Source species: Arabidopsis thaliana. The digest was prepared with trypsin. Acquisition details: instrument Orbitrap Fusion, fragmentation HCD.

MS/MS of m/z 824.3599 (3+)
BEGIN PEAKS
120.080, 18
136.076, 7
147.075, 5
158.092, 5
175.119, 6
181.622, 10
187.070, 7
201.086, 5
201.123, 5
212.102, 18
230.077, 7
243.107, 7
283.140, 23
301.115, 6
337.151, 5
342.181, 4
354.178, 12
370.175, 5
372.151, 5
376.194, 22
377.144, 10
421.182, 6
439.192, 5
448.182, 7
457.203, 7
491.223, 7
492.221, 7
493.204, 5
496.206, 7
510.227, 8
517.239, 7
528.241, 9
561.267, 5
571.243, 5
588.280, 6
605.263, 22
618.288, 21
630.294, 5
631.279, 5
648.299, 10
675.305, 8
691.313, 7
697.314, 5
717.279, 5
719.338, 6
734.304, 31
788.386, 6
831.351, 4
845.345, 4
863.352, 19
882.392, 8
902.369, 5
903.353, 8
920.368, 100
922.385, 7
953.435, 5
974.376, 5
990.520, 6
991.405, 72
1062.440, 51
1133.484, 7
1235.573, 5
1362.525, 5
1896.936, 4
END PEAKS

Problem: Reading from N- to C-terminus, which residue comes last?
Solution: R = arginine.

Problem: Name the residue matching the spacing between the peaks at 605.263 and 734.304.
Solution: The difference is 129.041, which corresponds to glutamate (E), residue mass 129.043.

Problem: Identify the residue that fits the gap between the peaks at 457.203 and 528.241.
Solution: Delta = 71.038; match: alanine (A) (residue mass 71.037).

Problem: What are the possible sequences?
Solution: SSPNAAYASLFDNAAAGEENDSNR
Estimated confidence: almost certain

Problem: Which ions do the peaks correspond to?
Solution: 175.119 (y1), 376.194 (y3), 491.223 (y4), 605.263 (y5), 734.304 (y6), 863.352 (y7), 920.368 (y8), 991.405 (y9), 496.206 (y9 2+), 1062.440 (y10), 1133.484 (y11), 457.203 (b5), 528.241 (b6), 158.092 (y1-NH3), 717.279 (y6-NH3), 845.345 (y7-H2O), 974.376 (y9-NH3), 439.192 (b5-H2O), 510.227 (b6-H2O), 147.075 (a2), 187.070 (internal-GE), 201.123 (internal-SL), 212.102 (internal-PN), 230.077 (internal-DN), 283.140 (internal-PNA), 301.115 (internal-DNA), 354.178 (internal-PNAA), 372.151 (internal-DNAA), 377.144 (internal-FDN), 448.182 (internal-FDNA), 517.239 (internal-PNAAY), 588.280 (internal-PNAAYA), 120.080 (immonium F), 136.076 (immonium Y)

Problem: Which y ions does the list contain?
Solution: y1, y3, y4, y5, y6, y7, y8, y9, y10 and y11.

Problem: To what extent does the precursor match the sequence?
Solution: The theoretical value, m/z 824.3617, yields a relative error of -2.2 ppm.

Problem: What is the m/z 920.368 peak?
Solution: m/z 920.368 is due to y8, that is, the last 8 residues (GEENDSNR), charge 1+.

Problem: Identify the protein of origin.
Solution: Cysteine-rich receptor-like protein kinase 25 (CRK25, Q9M0X5), residues 58 to 81 (shared; other genes: 3).